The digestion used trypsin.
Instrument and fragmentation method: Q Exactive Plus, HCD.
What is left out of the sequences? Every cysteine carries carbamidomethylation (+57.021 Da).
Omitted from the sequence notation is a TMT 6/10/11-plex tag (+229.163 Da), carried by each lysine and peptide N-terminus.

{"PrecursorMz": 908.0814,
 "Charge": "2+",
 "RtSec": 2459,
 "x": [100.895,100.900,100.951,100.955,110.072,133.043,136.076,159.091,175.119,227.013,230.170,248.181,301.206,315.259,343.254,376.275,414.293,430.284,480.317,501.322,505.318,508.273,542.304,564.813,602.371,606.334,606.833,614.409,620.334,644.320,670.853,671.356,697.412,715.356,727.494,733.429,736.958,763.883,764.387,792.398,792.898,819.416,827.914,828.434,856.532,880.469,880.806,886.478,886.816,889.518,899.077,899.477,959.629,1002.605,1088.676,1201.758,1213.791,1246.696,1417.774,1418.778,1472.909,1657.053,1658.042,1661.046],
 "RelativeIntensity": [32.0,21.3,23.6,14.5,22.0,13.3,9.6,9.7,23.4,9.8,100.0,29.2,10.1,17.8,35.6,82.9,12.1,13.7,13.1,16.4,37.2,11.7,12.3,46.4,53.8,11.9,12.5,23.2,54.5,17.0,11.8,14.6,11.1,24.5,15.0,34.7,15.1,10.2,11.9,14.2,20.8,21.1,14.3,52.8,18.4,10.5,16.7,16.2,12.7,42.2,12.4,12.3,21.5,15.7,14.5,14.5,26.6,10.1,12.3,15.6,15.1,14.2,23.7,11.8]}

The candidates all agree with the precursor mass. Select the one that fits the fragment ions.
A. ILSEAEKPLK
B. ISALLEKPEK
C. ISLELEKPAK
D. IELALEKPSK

B (ISALLEKPEK). b and y ions with a match: 4 for A, 15 for B, 5 for C and 4 for D.

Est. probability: 99%
Annotation: 376.28 y1 | 505.32 y2 | 602.37 y3 | 959.63 y4 | 1088.68 y5 | 1201.76 y6 | 1472.91 y9 | 736.96 y9²⁺ | 343.25 b1 | 430.28 b2 | 501.32 b3 | 614.41 b4 | 727.49 b5 | 856.53 b6 | 1213.79 b7 | 315.26 a1 | 899.08 parent-H2O²⁺ | 230.17 intact tag